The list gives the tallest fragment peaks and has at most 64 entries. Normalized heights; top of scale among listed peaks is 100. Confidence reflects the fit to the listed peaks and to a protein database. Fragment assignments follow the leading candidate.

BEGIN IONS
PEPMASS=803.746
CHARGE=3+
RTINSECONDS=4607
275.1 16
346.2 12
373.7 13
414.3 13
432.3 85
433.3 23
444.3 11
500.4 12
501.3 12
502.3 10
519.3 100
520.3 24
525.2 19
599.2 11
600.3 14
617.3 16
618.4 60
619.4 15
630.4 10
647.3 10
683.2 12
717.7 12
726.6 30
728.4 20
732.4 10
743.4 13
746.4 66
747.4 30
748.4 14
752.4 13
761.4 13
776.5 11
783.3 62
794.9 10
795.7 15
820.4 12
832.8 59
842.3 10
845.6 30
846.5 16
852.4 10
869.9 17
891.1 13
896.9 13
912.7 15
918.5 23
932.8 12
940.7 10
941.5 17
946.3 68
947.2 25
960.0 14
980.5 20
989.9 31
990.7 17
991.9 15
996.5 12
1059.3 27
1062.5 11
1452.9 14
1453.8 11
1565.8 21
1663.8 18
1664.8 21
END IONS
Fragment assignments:
- 519.3: y5
- 432.3: y4
- 946.3: b18(2+)
- 746.4: y7
- 783.3: b15(2+)
- 618.4: y6
- 832.8: b16(2+)
- 989.9: b19(2+)
- 726.6: b14(2+)
- 747.4: y7 isotope
- 845.6: y8
- 520.3: y5 isotope
- 433.3: y4 isotope
- 1664.8: b16 isotope
- 728.4: y7-H2O
- 980.5: b19-H2O(2+)
- 525.2: b5
- 1663.8: b16
- 869.9: y17(2+)
- 846.5: y8 isotope
- 619.4: y6 isotope
- 414.3: y4-H2O
- 896.9: b17(2+)
- 743.4: b7
- 373.7: y7(2+)
- 501.3: y5-H2O
- 940.7: y9-H2O
Peptide: [Gln->pyro-Glu]-QADNLFANLSAHDALVQVSGSLR
Assignment confidence: 90%
Could also be: none in contention
Modifications: cyclisation to pyroglutamate on the N-terminus
Intensity explained: 63%
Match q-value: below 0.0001
Taxon: Cutibacterium granulosum
Order not fixed by the main ion series: Q1-L5, N8-A14, G20-R23

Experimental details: Taxon: Cutibacterium granulosum DSM 20700. Proteins were digested with trypsin. The instrument in this experiment was Orbitrap Fusion Lumos; ions were fragmented by CID. Fragment m/z values are accurate only to about 0.5.